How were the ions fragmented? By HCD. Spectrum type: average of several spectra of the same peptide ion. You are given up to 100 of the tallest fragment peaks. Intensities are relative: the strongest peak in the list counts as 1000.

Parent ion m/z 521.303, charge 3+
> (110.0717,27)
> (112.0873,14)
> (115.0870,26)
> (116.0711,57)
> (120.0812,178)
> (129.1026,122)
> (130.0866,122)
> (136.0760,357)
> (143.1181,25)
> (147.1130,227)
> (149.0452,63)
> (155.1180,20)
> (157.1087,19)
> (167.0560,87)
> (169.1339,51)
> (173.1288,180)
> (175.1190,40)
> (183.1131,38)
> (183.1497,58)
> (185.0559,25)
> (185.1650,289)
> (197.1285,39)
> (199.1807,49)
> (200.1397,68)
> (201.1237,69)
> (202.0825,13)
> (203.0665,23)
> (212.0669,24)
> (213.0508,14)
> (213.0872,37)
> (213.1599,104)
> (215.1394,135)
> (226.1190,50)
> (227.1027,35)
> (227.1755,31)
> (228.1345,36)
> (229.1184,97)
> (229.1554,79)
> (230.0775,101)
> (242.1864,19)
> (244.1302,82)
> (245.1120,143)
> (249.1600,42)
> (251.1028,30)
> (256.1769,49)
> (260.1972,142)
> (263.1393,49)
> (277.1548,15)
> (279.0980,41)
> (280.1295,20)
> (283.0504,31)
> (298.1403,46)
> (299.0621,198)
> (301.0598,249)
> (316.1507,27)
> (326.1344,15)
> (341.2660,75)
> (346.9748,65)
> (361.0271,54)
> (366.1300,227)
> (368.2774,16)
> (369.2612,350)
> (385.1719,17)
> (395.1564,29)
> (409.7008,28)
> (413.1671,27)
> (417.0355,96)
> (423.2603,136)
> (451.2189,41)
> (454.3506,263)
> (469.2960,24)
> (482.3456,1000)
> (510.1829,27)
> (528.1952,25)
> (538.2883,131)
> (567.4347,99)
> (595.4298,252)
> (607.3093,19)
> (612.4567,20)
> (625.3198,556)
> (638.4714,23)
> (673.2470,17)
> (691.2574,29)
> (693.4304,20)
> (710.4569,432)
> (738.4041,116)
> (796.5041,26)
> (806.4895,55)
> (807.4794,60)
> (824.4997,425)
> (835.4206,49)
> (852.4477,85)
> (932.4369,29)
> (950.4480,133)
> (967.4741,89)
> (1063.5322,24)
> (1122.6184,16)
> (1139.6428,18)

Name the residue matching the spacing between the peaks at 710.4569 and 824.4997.
The match is asparagine (N): gap 114.0428, residue mass 114.0429.

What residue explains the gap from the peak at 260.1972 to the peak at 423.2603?
The spacing of 163.0631 matches tyrosine (Y), whose residue mass is 163.0633.

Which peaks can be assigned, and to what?
112.0873	immonium R-NH3
120.0812	b(2)-NH3²⁺
129.1026	y(1)-H2O
130.0866	y(1)-NH3
136.0760	immonium Y
147.1130	y(1)
173.1288	internal LS-CO
183.1131	internal LS-H2O
185.0559	internal SD-H2O
185.1650	internal VL-CO
199.1807	internal LL-CO
200.1397	internal NL-CO
201.1237	internal LS
202.0825	internal DN-CO
203.0665	internal SD
213.1599	internal VL
227.1755	internal LL
228.1345	internal NL
229.1184	internal LD
230.0775	internal DN
242.1864	y(2)-H2O
249.1600	internal YI-CO
251.1028	internal DY-CO
256.1769	b(2)
260.1972	y(2)
277.1548	internal YI
279.0980	internal DY
298.1403	internal LSD-H2O
316.1507	internal LSD
341.2660	a(3)
366.1300	internal SDY
369.2612	b(3)
423.2603	y(3)
454.3506	a(4)
469.2960	b(8)²⁺
482.3456	b(4)
538.2883	y(4)
567.4347	a(5)
595.4298	b(5)
607.3093	y(5)-H2O
625.3198	y(5)
693.4304	b(6)-NH3
710.4569	b(6)
738.4041	y(6)
796.5041	a(7)
806.4895	b(7)-H2O
807.4794	b(7)-NH3
824.4997	b(7)
835.4206	y(7)-NH3
852.4477	y(7)
950.4480	y(8)-NH3
967.4741	y(8)
1063.5322	y(9)-NH3
1122.6184	b(10)-NH3
1139.6428	b(10)

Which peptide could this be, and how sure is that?
* RVLLLDNLSDYIK (prob. 99%)

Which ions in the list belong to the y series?
y1, y2, y3, y4, y5, y6, y7 and y8.